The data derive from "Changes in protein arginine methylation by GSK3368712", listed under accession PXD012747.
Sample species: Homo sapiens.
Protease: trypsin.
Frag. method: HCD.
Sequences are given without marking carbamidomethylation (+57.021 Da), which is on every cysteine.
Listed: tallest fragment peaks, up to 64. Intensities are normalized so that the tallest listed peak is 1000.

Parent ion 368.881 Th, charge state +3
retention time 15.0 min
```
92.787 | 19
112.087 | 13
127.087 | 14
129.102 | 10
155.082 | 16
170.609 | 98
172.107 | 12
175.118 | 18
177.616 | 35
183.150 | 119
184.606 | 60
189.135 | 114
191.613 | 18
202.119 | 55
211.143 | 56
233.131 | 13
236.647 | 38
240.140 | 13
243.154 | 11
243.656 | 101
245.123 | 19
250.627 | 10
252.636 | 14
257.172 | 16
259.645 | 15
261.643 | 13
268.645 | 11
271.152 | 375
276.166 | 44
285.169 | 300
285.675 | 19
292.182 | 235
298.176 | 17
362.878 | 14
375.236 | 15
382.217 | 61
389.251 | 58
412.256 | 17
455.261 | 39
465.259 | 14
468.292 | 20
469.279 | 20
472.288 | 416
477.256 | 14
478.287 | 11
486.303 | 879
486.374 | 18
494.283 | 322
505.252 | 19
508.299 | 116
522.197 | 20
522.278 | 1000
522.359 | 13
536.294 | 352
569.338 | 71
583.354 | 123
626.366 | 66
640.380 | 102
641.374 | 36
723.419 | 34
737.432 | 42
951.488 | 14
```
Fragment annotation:
189.14,y1 +R[+14.0157]
276.17,y2 +S
389.25,y3 +I
486.30,y4 +P
243.66,y4++
583.35,y5 +P
292.18,y5++
640.38,y6 +G
737.43,y7 +P
271.15,b3 +RGG
184.61,b4++ +P
465.26,b5 +P
233.13,b5++
522.28,b6 +G
261.64,b6++
172.11,y1-NH3
468.29,y4-H2O
469.28,y4-NH3
505.25,b6-NH3
252.64,b6-H2O++
243.15,a3
494.28,a6
362.88,parent-H2O+++
127.09,internal-GP-CO
155.08,internal-GP
183.15,internal-PI-CO
211.14,internal-PI
298.18,internal-PIS
112.09,immonium R-NH3
Likeliest peptide: RGGPPGPPISR[+14.0157]
ID confidence: very high
Modifications: methylation on R11; Formula: C48H81N17O13; Share of listed intensity explained: 66%; Cleavages seen: 8 of 10; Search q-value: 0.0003; Protein match: Eukaryotic translation initiation factor 4 gamma 1 (EIF4G1, Q04637); Protein's organism: Homo sapiens; Precursor neutral mass: 1103.621 Da; Order not fixed by the main ion series: R1-G3